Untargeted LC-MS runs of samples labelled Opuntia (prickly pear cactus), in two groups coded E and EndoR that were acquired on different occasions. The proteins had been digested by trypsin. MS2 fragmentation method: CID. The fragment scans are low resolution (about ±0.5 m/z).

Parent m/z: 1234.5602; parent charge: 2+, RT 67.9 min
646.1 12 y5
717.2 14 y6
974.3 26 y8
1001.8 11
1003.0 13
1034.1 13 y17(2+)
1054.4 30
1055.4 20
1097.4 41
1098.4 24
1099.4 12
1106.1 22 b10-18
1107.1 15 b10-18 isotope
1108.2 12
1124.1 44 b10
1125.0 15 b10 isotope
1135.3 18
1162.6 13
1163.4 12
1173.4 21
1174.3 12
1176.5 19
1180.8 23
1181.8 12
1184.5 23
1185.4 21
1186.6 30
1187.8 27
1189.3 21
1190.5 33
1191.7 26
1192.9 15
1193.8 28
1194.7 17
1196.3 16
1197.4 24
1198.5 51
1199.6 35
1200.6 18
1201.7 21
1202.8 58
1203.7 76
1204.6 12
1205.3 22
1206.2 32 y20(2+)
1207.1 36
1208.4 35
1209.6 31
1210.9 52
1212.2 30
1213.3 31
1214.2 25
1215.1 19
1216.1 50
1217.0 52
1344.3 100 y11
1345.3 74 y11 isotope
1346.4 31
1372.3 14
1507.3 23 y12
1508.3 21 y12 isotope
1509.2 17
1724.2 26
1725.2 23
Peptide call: GDLDLTEGC[+57.0215]YPC[+57.0215]IQEATQEIR [90%]
PTMs: carbamidomethylation on C9 and carbamidomethylation on C12
Molecular formula: C102H162N28O39S2
Precursor error: +2.6 ppm
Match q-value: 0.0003
Observed mass: 2467.106 Da
Stretches of unproven order: D2-D4, L5-C9, P11-I13, Q14-E15, T17-R21